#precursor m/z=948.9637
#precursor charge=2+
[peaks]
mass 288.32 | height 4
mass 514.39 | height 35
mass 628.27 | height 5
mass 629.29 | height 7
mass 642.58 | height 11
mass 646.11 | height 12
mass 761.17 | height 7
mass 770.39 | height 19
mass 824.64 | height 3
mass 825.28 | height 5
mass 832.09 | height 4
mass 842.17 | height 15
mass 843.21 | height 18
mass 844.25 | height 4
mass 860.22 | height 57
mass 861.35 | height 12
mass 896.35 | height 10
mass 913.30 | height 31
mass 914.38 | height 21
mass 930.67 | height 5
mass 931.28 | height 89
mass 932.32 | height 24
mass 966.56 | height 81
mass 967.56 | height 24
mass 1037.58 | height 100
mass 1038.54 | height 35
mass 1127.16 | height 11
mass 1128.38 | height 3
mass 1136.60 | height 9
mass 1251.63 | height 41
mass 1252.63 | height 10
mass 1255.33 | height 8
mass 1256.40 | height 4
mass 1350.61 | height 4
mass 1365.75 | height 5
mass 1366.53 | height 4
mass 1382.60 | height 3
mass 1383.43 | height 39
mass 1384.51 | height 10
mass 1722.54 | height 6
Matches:
#1 SDTENVDVAPVQQPELR (near certain)
Mods: none
Formula: C79H129N23O31
Error: -5.1 ppm
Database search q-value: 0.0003
Neutral mass: 1895.913 Da
Order not fixed by the main ion series: S1-N5, P10-V11, P14-E15
Identified fragments:
1037.58,y9
931.28,b9
966.56,y8
860.22,b8
1251.63,y11
1383.43,b13
514.39,y4
1038.54,y9 iso1
913.30,b9-H2O
967.56,y8 iso1
932.32,b9 iso1
770.39,y6
843.21,b8-NH3
842.17,b8-H2O
646.11,b6
861.35,b8 iso1
642.58,y5
1127.16,b11
1252.63,y11 iso1
1384.51,b13 iso1
896.35,y16-H2O²⁺
1136.60,y10
1255.33,b12
761.17,b7
629.29,b6-NH3
1722.54,b16
1365.75,b13-H2O
628.27,b6-H2O
1350.61,y12
1256.40,b12 iso1
844.25,b8-NH3 iso1
288.32,y2

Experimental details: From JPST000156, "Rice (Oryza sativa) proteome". Organism: Oryza sativa. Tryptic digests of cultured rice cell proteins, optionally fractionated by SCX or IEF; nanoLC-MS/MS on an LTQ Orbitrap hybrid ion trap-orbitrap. The sample: material: undifferentiated cultured cells; extract: tryptic digest; fraction: IEF fraction 1. Protease used: trypsin. Source instrument: LTQ Orbitrap. MS2 resolution: low (0.5 m/z tolerance).